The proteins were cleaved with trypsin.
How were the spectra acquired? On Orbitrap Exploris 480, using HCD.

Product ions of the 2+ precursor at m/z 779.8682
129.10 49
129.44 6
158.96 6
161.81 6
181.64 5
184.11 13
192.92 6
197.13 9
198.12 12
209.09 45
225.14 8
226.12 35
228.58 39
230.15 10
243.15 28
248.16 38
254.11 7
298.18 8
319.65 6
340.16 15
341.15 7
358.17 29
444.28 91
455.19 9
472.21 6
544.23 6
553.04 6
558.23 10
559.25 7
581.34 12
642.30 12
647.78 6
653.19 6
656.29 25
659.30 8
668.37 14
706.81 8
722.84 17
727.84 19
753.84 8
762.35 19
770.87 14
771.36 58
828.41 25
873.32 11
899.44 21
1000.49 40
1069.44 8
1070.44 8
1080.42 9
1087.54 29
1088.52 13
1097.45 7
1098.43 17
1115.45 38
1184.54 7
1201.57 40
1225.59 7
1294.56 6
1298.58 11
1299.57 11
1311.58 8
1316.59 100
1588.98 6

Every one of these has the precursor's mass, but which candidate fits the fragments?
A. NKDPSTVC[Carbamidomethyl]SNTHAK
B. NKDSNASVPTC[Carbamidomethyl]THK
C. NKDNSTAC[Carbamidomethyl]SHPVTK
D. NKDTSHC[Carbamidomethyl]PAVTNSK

Answer: C
Matched ions (b and y): 6 for A, 8 for B, 20 for C and 6 for D.

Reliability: 0.99
Labelled peaks:
129.10,y1-H2O
197.13,internal PV
225.14,b2-H2O
226.12,b2-NH3
230.15,y2-H2O
243.15,b2
248.16,y2
298.18,internal PVT
340.16,b3-H2O
341.15,b3-NH3
358.17,b3
444.28,y4
455.19,b4-NH3
472.21,b4
558.23,b10++
559.25,b5
581.34,y5
647.78,b12-NH3++
656.29,b12++
668.37,y6
706.81,b13++
722.84,y13++
770.87,parent-H2O++
771.36,parent-NH3++
828.41,y7
899.44,y8
1000.49,y9
1087.54,y10
1097.45,b10-H2O
1098.43,b10-NH3
1115.45,b10
1184.54,y11-NH3
1201.57,y11
1294.56,b12-NH3
1298.58,y12-H2O
1299.57,y12-NH3
1311.58,b12
1316.59,y12